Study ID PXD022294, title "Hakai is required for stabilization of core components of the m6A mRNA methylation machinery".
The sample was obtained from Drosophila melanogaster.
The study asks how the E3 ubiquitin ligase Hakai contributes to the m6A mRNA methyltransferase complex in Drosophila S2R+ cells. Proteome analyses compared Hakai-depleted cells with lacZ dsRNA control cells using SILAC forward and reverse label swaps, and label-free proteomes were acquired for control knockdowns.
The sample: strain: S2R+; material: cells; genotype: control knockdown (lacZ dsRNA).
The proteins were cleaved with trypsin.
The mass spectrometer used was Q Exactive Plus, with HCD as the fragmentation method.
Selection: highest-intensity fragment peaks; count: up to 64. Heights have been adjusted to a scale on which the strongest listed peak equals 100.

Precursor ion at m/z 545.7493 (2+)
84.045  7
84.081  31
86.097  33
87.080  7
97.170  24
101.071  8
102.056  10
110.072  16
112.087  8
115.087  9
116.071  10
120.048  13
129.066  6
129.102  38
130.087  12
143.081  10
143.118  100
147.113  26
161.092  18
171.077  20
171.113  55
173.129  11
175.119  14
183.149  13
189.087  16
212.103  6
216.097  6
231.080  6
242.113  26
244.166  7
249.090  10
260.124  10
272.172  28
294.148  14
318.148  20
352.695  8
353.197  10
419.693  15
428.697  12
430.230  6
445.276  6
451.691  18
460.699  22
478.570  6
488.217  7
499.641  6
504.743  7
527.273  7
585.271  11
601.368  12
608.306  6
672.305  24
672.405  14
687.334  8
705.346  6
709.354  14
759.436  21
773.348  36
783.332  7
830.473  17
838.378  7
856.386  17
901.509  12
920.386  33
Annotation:
147.113	y1 +K
294.148	y2 +M[Oxidation]
585.271	y4 +YQ
672.305	y5 +S
773.348	y6 +T
920.386	y7 +M[Oxidation]
460.699	y7++
171.113	b2 +GI
318.148	b3 +M[Oxidation]
129.102	y1-H2O
130.087	y1-NH3
608.306	y5-CH4SO
709.354	y6-CH4SO
856.386	y7-CH4SO
428.697	y7-CH4SO++
451.691	y7-H2O++
488.217	b5-H2O
143.118	a2
231.080	internal-M[Oxidation]T-H2O
249.090	internal-M[Oxidation]T
84.045	immonium Q-NH3
84.081	immonium K-NH3
86.097	immonium L/I
101.071	immonium Q
Suggested sequence: GIM[Oxidation]TSYQM[Oxidation]K (confidence 0.99)
Modifications: oxidation on M3 and oxidation on M8
Molecular formula: C45H75N11O16S2
Calculated mass: 1089.4835 Da
Intensity explained: 55%
Backbone bonds with an ion: 6 of 8
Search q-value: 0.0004
Taxon: Drosophila melanogaster
Precursor neutral mass: 1089.484 Da
Residues the ladder does not order: G1-I2, Y6-Q7
Probable second peptide in the scan: STAASAGVGVAAK/2 at m/z 545.30, with b2 189.087, b3 260.124, y5 445.276, y7 601.368, y8 672.405, y9 759.436, y10 830.473, y11 901.509